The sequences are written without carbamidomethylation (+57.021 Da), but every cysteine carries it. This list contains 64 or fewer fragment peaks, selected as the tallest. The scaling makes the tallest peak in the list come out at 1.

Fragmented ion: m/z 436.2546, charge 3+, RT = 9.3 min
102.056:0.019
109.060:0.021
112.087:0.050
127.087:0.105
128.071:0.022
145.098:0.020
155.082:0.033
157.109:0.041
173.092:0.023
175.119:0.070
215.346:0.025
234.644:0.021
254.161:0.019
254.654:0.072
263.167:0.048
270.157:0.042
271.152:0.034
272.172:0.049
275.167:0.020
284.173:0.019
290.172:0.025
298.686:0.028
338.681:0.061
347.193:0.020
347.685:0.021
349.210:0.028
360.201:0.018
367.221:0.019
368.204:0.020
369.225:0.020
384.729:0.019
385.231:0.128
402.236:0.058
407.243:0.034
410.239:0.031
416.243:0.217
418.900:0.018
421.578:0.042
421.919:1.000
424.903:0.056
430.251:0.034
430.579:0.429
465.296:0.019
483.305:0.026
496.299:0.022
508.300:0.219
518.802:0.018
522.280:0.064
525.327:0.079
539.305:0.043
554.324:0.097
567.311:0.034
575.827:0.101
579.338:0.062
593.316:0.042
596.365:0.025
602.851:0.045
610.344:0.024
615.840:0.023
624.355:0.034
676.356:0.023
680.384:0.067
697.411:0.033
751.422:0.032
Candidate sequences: {"RGGPK[Carbamyl]ATAPRPR": "probable, 90%"}
Elemental formula: C54H95N23O15 | Error: +3.2 ppm | Bonds covered: 9 of 11 | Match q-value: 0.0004 | From protein: Glycine--tRNA ligase alpha subunit (glyQ, A0A0S4KVG9) | Position in protein: 296-307 | Taxon: Candidatus Nitrospira | Precursor neutral mass: 1305.742 Da
What each peak is: 430.579: parent-NH3³⁺ | 508.300: y4-NH3 | 127.087: GP-CO internal | 575.827: y11²⁺ | 525.327: y4 | 254.654: y4-NH3²⁺ | 175.119: y1 | 680.384: y6-NH3 | 522.280: b5-NH3 | 579.338: y5-NH3 | 112.087: imm R-NH3 | 272.172: y2 | 263.167: y4²⁺ | 539.305: b5 | 593.316: b6-NH3 | 270.157: b5²⁺ | 157.109: y1-H2O | 567.311: y11-NH3²⁺ | 430.251: parent-H2O³⁺ | 271.152: b3 | 155.082: GP internal | 697.411: y6 | 751.422: y7-NH3 | 349.210: y6²⁺ | 298.686: y5²⁺ | 290.172: y5-NH3²⁺ | 596.365: y5 | 610.344: b6 | 173.092: AT internal | 347.685: b7-NH3²⁺ | 368.204: b4 | 347.193: b7-H2O²⁺ | 145.098: AT-CO internal | 254.161: y2-H2O | 384.729: y7²⁺ | 518.802: y9²⁺

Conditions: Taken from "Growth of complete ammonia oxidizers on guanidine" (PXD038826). Organism of origin: Candidatus Nitrospira inopinata. Cells lysed in urea/thiourea, reduced with DTT, alkylated with iodoacetamide, trypsin digested, desalted on C18 ZipTips; nanoLC-MS on Q Exactive HF, Orbitrap MS 350-1550 m/z at 120,000 resolution. The proteins underwent trypsin digestion. Note that the data were acquired on Q Exactive HF with HCD fragmentation.